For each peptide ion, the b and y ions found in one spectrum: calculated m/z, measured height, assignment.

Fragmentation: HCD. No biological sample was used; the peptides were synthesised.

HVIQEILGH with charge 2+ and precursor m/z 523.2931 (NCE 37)
156.077	100.0 y1
213.098	34.4 y2
237.135	28.6 b2
326.182	14.3 y3
350.219	8.0 b3
439.266	3.9 y4
478.277	6.4 b4
568.309	3.0 y5
607.320	15.9 b5
696.367	1.9 y6
720.404	6.5 b6
809.452	6.1 y7
890.509	3.5 b8
908.520	1.8 y8

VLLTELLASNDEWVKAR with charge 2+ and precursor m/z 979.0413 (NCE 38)
175.119	24.1 y1
213.160	84.1 b2
246.156	14.5 y2
326.244	15.5 b3
374.251	20.2 y3
427.292	7.0 b4
473.319	14.5 y4
556.334	18.1 b5
659.399	35.4 y5
669.418	3.6 b6
788.441	54.6 y6
903.468	13.7 y7
1017.511	18.6 y8
1104.543	71.1 y9
1175.580	100.0 y10
1288.664	65.7 y11
1401.749	26.2 y12
1530.791	11.6 y13
1631.839	11.8 y14

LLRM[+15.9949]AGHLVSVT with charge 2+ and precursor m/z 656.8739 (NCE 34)
110.071	6.3 H immonium
120.066	1.5 y1
219.134	3.3 y2
227.175	0.9 b2
306.166	0.9 y3
329.689	0.4 b6(2+)
383.277	1.4 b3
398.218	100.0 b7(2+)
405.234	0.6 y4
454.760	51.7 b8(2+)
504.295	19.1 b9(2+)
530.312	1.3 b4
547.811	14.6 b10(2+)
597.345	1.2 b11(2+)
601.349	1.4 b5
655.377	0.4 y6
658.370	7.9 b6
795.429	19.2 b7
908.513	3.3 b8
1007.582	1.5 b9
1094.614	0.3 b10

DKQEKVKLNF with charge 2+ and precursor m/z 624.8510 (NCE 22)
166.086	9.7 y1
244.129	24.3 b2
280.129	26.8 y2
372.188	14.1 b3
393.213	14.3 y3
485.290	11.0 b8(2+)
501.230	11.1 b4
503.290	27.9 y8(2+)
521.308	23.1 y4
542.311	100.0 b9(2+)
567.338	85.5 y9(2+)
620.377	19.4 y5
629.325	11.6 b5
728.394	19.3 b6
748.472	21.7 y6
856.489	12.7 b7
877.514	17.0 y7
969.573	17.5 b8
1005.573	21.6 y8